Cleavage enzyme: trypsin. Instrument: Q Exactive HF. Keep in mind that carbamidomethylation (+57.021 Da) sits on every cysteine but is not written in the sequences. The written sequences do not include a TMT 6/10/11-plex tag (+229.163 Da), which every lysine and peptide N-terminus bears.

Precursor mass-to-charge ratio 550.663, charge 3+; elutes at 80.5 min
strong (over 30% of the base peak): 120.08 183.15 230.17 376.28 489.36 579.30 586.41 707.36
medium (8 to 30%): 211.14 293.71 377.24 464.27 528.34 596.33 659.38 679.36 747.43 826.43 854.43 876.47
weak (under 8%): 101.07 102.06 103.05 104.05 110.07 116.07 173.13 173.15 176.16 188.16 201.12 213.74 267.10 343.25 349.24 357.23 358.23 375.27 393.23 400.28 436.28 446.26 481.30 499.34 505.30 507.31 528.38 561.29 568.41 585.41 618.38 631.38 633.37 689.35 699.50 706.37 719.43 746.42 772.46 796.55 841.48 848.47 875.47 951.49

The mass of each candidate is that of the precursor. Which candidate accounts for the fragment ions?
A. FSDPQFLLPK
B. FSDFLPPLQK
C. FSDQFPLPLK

Final answer: C, FSDQFPLPLK. Ion types: b and y; matched: 8 for A, 4 for B and 12 for C.

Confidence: very high, 99%
Marked peaks: 101.07 (immonium Q), 120.08 (immonium F), 183.15 (internal PL-CO), 211.14 (internal PL), 230.17 (intact tag), 293.71 (y3++), 349.24 (a1), 376.28 (y1), 377.24 (b1), 436.28 (a2), 446.26 (b2-H2O), 464.27 (b2), 489.36 (y2), 561.29 (b3-H2O), 568.41 (y3-H2O), 579.30 (b3), 586.41 (y3), 679.36 (a4), 689.35 (b4-H2O), 699.50 (y4), 707.36 (b4), 796.55 (y5), 826.43 (a5), 854.43 (b5), 951.49 (b6)